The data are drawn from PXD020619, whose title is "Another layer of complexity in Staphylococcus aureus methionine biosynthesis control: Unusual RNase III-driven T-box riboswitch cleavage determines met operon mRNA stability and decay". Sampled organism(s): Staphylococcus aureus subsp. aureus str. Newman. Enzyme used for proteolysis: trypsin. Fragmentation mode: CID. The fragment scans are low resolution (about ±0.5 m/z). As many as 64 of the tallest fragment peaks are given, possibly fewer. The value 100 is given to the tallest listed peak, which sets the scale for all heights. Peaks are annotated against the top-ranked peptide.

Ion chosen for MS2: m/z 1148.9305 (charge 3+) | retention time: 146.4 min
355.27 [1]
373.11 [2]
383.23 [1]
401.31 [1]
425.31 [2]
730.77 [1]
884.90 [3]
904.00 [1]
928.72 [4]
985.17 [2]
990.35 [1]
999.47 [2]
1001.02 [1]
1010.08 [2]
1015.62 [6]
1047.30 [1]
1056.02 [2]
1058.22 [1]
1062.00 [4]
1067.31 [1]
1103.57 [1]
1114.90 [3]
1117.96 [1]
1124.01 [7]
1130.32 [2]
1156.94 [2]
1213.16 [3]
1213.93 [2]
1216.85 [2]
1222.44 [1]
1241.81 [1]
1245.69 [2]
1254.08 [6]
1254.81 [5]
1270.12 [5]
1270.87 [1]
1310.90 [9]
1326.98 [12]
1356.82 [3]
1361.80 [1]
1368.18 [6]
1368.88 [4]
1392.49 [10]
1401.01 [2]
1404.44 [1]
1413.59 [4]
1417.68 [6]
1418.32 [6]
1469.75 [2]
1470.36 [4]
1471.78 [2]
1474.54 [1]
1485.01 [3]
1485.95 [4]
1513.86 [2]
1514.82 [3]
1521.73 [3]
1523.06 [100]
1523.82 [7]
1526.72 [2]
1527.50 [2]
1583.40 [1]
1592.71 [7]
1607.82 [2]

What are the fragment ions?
[(1254.08, "y23 2+"), (1310.90, "y24 2+ +I"), (1368.18, "y25 2+ +D"), (1417.68, "y26 2+ +V"), (1523.06, "y28 2+ +PI"), (1356.82, "b26 2+"), (1413.59, "b27 2+ +L"), (1469.75, "b28 2+ +L")]

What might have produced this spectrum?
1. ETGIPIVDIPGGHLGYIQK[Label:13C(6)15N(2)]PEGFADVLLNMWG (99%)